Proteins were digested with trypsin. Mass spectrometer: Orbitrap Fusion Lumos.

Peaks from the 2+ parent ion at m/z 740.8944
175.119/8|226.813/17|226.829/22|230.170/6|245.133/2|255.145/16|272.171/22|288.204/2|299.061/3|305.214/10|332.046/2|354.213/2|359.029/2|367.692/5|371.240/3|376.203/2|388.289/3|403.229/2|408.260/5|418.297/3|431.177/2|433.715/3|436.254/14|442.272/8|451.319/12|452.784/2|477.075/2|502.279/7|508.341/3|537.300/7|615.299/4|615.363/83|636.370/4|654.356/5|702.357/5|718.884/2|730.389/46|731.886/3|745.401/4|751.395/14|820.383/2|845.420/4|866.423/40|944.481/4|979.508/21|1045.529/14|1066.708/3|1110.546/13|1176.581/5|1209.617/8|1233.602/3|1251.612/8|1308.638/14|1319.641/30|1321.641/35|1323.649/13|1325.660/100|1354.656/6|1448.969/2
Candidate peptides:
  (+304.21)-MTVDDIMVPR (prob. 99%)
PTMs: a TMTpro tag on the N-terminus | Matched intensity: 51% | Cleavages seen: 9 of 9 | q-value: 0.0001 | Order not shown by the fragments: none
Peak assignments:
ion	m/z
y1	175.12
int(IM)	245.13
y2-NH3	255.15
y2	272.17
cleaved tag	305.21
y3-NH3	354.21
y3	371.24
a1	408.26
int(TVDD)	431.18
b1	436.25
y4	502.28
b2	537.30
y5	615.36
b3	636.37
y6	730.39
p-H2O^2+	731.89
b4	751.40
y7	845.42
b5	866.42
y8	944.48
b6	979.51
y9	1045.53
b7	1110.55
b8	1209.62